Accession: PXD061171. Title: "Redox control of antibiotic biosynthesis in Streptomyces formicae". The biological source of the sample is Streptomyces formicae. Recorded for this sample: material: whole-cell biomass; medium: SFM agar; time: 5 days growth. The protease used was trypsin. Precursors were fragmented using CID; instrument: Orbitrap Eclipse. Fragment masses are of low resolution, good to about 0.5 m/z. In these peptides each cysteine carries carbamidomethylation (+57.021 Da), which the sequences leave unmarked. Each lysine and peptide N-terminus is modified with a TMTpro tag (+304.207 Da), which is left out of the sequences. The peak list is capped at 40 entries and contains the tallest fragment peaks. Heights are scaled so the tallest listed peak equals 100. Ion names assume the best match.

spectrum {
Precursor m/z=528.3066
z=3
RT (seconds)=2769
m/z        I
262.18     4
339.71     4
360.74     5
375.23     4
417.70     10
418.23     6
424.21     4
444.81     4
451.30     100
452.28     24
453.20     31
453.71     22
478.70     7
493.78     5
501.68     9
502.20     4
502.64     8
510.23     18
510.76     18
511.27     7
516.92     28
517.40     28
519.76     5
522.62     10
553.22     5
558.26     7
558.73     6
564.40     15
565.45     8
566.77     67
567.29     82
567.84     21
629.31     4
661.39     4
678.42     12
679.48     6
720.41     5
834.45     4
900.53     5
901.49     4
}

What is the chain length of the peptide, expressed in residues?
9 residues long.

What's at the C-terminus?
Lysine (K).

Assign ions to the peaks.
m/z 451.30: y1 +K
m/z 564.40: y2 +I
m/z 678.42: y3 +N
m/z 339.71: y3^2
m/z 375.23: y4^2 +A
m/z 720.41: b4
m/z 360.74: b4^2
m/z 834.45: b5 +N
m/z 417.70: b5^2
m/z 453.20: b6^2 +A
m/z 510.23: b7^2 +N
m/z 567.29: b8^2 +I
m/z 661.39: y3-NH3
m/z 517.40: b2-H2O
m/z 522.62: precursor-H2O^3
m/z 452.28: y1 isotope
m/z 679.48: y3 isotope

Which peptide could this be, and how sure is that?
  ETNANANIK	99%

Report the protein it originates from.
Phosphate-binding protein (KY5_3809, A0A291QBG6), residues 41 to 49.

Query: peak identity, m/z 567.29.
m/z: 567.29 | Ion: b8^2 | Description: the first 8 residues (ETNANANI), charge 2+